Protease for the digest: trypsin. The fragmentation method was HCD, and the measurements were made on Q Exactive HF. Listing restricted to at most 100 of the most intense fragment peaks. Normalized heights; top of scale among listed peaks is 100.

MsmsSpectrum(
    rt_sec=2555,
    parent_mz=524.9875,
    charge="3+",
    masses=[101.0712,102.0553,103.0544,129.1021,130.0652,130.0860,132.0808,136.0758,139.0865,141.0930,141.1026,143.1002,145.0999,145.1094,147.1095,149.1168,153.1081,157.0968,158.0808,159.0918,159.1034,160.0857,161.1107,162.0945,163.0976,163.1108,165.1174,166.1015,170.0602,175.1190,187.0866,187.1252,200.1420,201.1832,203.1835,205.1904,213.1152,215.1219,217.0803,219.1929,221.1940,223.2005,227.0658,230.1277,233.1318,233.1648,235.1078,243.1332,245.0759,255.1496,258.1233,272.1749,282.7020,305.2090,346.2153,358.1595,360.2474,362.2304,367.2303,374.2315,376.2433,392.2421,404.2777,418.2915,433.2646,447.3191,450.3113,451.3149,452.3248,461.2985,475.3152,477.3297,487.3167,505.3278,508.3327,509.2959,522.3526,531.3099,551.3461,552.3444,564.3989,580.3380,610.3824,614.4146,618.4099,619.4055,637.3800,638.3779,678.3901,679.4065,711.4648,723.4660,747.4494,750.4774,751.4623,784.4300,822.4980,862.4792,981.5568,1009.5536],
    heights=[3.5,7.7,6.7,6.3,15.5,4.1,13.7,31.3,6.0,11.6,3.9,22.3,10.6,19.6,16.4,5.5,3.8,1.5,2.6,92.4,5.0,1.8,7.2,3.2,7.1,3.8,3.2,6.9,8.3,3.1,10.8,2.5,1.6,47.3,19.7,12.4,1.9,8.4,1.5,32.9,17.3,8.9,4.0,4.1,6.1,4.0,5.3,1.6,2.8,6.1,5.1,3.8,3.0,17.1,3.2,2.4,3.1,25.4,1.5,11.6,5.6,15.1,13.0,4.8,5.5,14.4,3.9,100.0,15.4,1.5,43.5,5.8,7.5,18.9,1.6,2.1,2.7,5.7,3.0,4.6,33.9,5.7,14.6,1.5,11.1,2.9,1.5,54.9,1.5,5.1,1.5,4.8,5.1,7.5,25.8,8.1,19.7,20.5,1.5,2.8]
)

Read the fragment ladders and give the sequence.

The precursor at m/z 524.9875 with charge 3+ has a neutral mass of 1571.941 Da.

Beginning at water plus a proton (19.018), read the y ions from the C-terminus:
y1 451.3149: +432.2971 = K(+304.21)
y2 564.3989: +113.0840 = L/I
y3 711.4648: +147.0659 = F
From the last y ion up to MH+: 861.48 = a gap, not read here

Here is the b series, read from the N-terminus and starting from a proton (1.007):
b1 392.2421: +391.2348 = S with the terminal +304.21
b2 505.3278: +113.0857 = L/I
b3 618.4099: +113.0821 = L/I
b4 747.4494: +129.0395 = E
b5 862.4792: +115.0298 = D
b6 1009.5536: +147.0744 = F
From the end of the b ladder to the whole peptide (MH+, less water): 545.38 = possibly K(+304.21) + L/I

Assigned peptide (itraq8)-SLLEDFLK(itraq8), theoretical mass 1571.938 Da. The ladders do not distinguish L from I.

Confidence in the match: very high
Labelled peaks: 102.0553 [immonium E], 282.7020 [y2++], 305.2090 [tag ion], 358.1595 [int. LED], 392.2421 [b1], 451.3149 [y1], 477.3297 [a2], 487.3167 [b2-H2O], 505.3278 [b2], 564.3989 [y2], 618.4099 [b3], 711.4648 [y3], 747.4494 [b4], 862.4792 [b5], 1009.5536 [b6]